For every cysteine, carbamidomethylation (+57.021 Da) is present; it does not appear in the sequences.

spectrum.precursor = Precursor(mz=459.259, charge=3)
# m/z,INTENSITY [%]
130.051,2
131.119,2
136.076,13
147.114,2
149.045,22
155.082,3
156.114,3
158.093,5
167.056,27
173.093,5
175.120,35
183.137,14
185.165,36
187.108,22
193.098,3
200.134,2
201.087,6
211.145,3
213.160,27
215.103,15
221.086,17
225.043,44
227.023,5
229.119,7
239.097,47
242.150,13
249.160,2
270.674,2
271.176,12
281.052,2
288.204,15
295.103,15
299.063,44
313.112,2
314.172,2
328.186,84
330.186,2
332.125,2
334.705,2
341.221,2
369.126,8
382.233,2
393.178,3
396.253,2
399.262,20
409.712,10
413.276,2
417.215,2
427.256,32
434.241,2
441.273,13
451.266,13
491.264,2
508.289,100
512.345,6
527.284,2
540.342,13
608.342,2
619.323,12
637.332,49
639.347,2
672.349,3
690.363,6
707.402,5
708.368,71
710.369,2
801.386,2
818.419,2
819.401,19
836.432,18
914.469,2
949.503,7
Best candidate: VLDVLQAEGYIR (confident)
Modifications: none
Formula: C62H102N16O19
Monoisotopic mass: 1374.7507 Da
Explained intensity: 69%
Cleavages seen: 10 of 11
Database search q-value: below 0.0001
Source protein: Small ribosomal subunit protein uS8 (rpsH, Q57CS2)
Location: 36-47
Protein's organism: Brucella abortus
Residues the ladder does not order: V1-L2
Identified fragments:
136.076,immonium Y
158.093,y1-NH3
173.093,int AE-CO
175.120,y1
185.165,a2
187.108,int DV-CO
201.087,int AE
213.160,b2
215.103,int DV
229.119,int LD
242.150,int LQ
271.176,y2-NH3
288.204,y2
328.186,b3
341.221,int VLQ
399.262,a4
409.712,y7-H2O++
427.256,b4
434.241,y3-NH3
441.273,int LDVL
451.266,y3
491.264,y4-NH3
508.289,y4
512.345,a5
540.342,b5
619.323,y5-H2O
637.332,y5
690.363,y6-H2O
708.368,y6
818.419,y7-H2O
819.401,y7-NH3
836.432,y7
949.503,y8

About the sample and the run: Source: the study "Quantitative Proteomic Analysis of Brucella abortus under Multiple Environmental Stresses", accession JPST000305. Sample organism: Brucella abortus. Protein digestion was performed with trypsin. Run on Q Exactive.